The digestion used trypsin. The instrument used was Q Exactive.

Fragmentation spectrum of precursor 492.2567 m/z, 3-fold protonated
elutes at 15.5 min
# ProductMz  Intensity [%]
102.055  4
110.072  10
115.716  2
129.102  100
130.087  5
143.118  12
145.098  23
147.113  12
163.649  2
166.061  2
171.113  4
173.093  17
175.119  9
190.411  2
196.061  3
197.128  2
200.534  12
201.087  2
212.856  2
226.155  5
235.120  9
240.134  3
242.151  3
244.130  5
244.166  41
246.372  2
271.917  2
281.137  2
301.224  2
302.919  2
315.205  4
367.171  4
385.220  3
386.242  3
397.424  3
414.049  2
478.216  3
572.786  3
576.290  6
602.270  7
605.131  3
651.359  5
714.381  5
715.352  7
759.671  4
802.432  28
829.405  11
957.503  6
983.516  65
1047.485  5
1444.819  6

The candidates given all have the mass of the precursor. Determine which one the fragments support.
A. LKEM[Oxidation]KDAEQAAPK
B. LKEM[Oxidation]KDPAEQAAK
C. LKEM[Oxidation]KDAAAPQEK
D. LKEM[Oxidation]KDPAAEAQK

A
b and y ions matched in the spectrum: 7 for A, 5 for B, 4 for C and 4 for D.

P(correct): 99%
Fragment ions: 102.055 imm(E); 129.102 y1-18; 130.087 y1-17; 147.113 y1; 226.155 y2-18; 244.166 y2; 315.205 y3; 386.242 y4; 714.381 y7; 829.405 y8; 957.503 y9